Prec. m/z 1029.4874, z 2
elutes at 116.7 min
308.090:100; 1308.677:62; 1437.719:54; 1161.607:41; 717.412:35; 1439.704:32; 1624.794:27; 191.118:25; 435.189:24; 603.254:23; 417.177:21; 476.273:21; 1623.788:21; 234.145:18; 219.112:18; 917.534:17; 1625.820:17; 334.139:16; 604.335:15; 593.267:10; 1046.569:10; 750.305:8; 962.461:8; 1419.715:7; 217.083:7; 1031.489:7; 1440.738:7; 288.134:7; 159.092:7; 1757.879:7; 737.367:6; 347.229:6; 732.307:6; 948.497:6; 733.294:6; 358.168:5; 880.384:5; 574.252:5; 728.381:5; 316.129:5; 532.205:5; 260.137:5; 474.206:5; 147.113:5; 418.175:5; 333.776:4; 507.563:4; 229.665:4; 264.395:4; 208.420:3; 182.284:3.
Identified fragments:
  147.113 y1
  159.092 imm W
  191.118 a2
  217.083 internal DT
  219.112 b2
  234.145 y2
  260.137 internal TW-28
  288.134 internal TW
  316.129 b3-18
  334.139 b3
  347.229 y3
  417.177 b4-18
  435.189 b4
  476.273 y4
  532.205 internal DTWE
  603.254 b5-18
  604.335 y5
  717.412 y6
  732.307 b6-18
  750.305 b6
  917.534 y8
  1046.569 y9
  1161.607 y10
  1308.677 y11
  1419.715 y12-18
  1437.719 y12
  1623.788 y13
  1624.794 y13 iso1
Best match: AFDTWEFDESILQELSK (0.99)
Calculated monoisotopic mass: 2056.9630 Da; Precursor mass error: -1.3 ppm; Explained intensity: 67%; Backbone bonds with an ion: 14 of 16; Neutral mass: 2056.960 Da; Peptide ends: one end was not made by the enzyme

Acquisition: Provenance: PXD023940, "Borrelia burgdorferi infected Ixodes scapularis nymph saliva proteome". Recorded for this sample: organism: Ixodes scapularis; material: saliva. Proteins were subjected to digestion with trypsin. The data come from Q Exactive.